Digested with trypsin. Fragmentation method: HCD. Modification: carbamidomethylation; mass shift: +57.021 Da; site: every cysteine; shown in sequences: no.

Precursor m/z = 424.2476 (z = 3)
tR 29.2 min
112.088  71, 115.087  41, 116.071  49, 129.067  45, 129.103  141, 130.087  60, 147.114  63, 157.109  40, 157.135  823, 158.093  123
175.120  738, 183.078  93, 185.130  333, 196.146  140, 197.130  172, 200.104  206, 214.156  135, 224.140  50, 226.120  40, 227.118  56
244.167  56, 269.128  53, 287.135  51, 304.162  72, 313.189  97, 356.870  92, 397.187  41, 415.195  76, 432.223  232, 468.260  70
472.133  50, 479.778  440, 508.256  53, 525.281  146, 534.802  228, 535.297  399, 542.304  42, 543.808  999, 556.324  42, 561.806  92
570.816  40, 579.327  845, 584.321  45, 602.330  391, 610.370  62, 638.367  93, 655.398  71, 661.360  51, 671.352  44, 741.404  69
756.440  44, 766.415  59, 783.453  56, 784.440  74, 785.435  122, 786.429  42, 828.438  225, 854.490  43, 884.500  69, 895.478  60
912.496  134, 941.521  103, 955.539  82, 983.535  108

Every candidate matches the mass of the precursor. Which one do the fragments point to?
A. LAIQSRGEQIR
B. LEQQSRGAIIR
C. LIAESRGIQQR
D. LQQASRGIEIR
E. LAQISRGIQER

E, peptide LAQISRGIQER. Matching the b and y ions to the spectrum gives 6 for A, 3 for B, 2 for C, 5 for D and 9 for E.

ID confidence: confident, 99%
Peaks accounted for: 112.088 [Imm-R-NH3]; 157.109 [y1-H2O]; 157.135 [a2]; 158.093 [y1-NH3]; 175.120 [y1]; 185.130 [b2]; 200.104 [int AQ]; 287.135 [y2-NH3]; 304.162 [y2]; 313.189 [b3]; 415.195 [y3-NH3]; 432.223 [y3]; 479.778 [y8++]; 534.802 [y9-H2O++]; 535.297 [y9-NH3++]; 543.808 [y9++]; 570.816 [y10-NH3++]; 579.327 [y10++]; 584.321 [y5-H2O]; 602.330 [y5]; 741.404 [y6-NH3]; 828.438 [y7-NH3]; 941.521 [y8-NH3]